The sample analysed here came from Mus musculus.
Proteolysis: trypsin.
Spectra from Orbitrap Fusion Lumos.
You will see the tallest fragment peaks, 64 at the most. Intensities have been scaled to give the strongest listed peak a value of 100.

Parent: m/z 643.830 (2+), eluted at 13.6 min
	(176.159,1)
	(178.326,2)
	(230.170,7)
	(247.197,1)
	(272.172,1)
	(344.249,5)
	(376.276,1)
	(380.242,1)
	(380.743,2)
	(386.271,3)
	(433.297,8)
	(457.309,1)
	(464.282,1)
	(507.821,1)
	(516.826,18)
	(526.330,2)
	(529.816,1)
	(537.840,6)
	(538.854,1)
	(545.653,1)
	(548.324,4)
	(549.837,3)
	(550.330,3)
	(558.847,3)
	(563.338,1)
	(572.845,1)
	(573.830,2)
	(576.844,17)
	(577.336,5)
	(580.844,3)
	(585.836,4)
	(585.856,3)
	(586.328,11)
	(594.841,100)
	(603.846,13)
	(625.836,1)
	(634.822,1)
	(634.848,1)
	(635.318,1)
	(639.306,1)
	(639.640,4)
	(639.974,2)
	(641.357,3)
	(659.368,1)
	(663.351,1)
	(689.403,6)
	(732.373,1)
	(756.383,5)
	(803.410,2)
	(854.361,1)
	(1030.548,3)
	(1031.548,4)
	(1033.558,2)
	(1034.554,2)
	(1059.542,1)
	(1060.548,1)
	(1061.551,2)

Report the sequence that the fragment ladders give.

Precursor at m/z 643.830 and 2+, hence neutral mass 1285.645 Da.

The y series goes from the C-terminus, and its starting value is water plus a proton (19.018):
y1 376.276: +357.258 = K(+229.16)
y2 433.297: +57.021 = G
y3 548.324: +115.027 = D
y4 663.351: +115.027 = D
Remainder from the last y ion to MH+: 623.30 = residues left unassigned

b series, N-terminal end first, starting from the mass of a proton (1.007):
b1 386.271: +385.264 = R with the terminal +229.16
b2 457.309: +71.038 = A
b 854.361: +397.052 = residues left unassigned
Interval from the last b ion to the full peptide (MH+ less H2O): 414.28 = maybe G + K(+229.16); order not shown

b 457.309 plus y 663.351 differs from the neutral mass plus two protons by 167.00 = S(+79.97)

For the matched peptide, [TMT6plex]-RAS[Phospho]DDGK[TMT6plex], the calculated mass is 1285.643 Da.

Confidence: 99%
Explained peaks:
230.170 cleaved tag
376.276 y1
386.271 b1
433.297 y2
457.309 b2
526.330 b3-H3PO4
548.324 y3
594.841 parent-H3PO4 2+
634.822 parent-H2O 2+
635.318 parent-NH3 2+
641.357 b4-H3PO4
663.351 y4
732.373 y5-H3PO4
756.383 b5-H3PO4
803.410 y6-H3PO4
854.361 b5